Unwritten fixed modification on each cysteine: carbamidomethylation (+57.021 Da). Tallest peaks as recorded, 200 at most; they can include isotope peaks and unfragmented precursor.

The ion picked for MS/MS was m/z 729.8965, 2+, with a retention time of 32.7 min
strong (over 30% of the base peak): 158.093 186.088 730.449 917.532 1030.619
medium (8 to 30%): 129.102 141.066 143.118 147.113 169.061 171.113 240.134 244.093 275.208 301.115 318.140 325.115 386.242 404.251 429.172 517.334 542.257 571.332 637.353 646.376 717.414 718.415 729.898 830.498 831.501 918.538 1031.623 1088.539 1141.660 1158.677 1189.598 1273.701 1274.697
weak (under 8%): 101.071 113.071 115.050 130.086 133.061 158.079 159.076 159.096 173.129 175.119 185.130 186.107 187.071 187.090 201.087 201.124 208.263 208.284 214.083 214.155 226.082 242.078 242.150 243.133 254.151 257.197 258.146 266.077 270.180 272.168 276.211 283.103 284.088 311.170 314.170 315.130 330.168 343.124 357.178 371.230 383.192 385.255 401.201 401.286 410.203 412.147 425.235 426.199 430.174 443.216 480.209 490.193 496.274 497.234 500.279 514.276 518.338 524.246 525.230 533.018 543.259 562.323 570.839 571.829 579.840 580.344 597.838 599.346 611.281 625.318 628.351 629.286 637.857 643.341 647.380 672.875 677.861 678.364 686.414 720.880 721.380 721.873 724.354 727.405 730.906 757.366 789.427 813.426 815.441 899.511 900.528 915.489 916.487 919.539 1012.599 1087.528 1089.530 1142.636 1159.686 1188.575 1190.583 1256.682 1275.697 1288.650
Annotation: 147.113 = y1, 275.208 = y2, 404.251 = y3, 517.334 = y4, 646.376 = y5, 717.414 = y6, 830.498 = y7, 917.532 = y8, 1030.619 = y9, 1158.677 = y10, 579.840 = y10++, 1273.701 = y11, 637.353 = y11++, 672.875 = y12++, 186.088 = b2, 301.115 = b3, 429.172 = b4, 542.257 = b5, 629.286 = b6, 129.102 = y1-H2O, 130.086 = y1-NH3, 257.197 = y2-H2O, 386.242 = y3-H2O, 1012.599 = y9-H2O, 570.839 = y10-H2O++, 571.332 = y10-NH3++, 1256.682 = y11-NH3, 628.351 = y11-H2O++, 169.061 = b2-NH3, 283.103 = b3-H2O, 284.088 = b3-NH3, 412.147 = b4-NH3, 524.246 = b5-H2O, 525.230 = b5-NH3, 611.281 = b6-H2O, 158.093 = a2, 721.380 = precursor-NH3++, 729.898 = precursor++, 159.076 = int(AD-CO), 173.129 = int(LS-CO), 185.130 = int(LA), 187.071 = int(AD), 201.087 = int(AE), 201.124 = int(LS), 214.155 = int(QL-CO), 240.134 = int(EK-H2O), 242.150 = int(QL), 243.133 = int(EI), 244.093 = int(DQ), 258.146 = int(EK), 314.170 = int(LAE), 315.130 = int(ADQ), 357.178 = int(DQL), 371.230 = int(IEK), 401.201 = int(SLAE), 443.216 = int(AEIE), 101.071 = immonium Q, 159.096 = a2 iso1, 187.090 = b2 iso1, 276.211 = y2 iso1, 430.174 = b4 iso1, 518.338 = y4 iso1, 543.259 = b5 iso1, 571.829 = y10-NH3++ iso1, 580.344 = y10++ iso1, 637.857 = y11++ iso1, 647.380 = y5 iso1, 718.415 = y6 iso1, 831.501 = y7 iso1, 918.538 = y8 iso1, 919.539 = y8 iso2, 1031.623 = y9 iso1, 1159.686 = y10 iso1, 1274.697 = y11 iso1, 1275.697 = y11 iso2
Proposed peptide: NADQLSLAEIEKK
Posterior probability: 0.99
Monoisotopic mass: 1457.7726 Da
Precursor mass error: +4.0 ppm
Bonds covered: 12 of 12
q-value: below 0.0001
Neutral mass: 1457.778 Da

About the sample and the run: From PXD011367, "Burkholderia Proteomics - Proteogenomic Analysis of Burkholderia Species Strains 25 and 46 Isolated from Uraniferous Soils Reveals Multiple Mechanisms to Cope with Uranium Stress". This sample is of Burkholderia sp. H5.7(2011) origin. Recorded for this sample: strain: SRS-46; genome: SAMN08567954; material: cells; treatment: untreated (no uranium); dose: 0 µM uranium; time: 1 day; medium: 4 M medium with 0.04% yeast extract. Proteins were digested with trypsin. Instrument for these spectra: Q Exactive.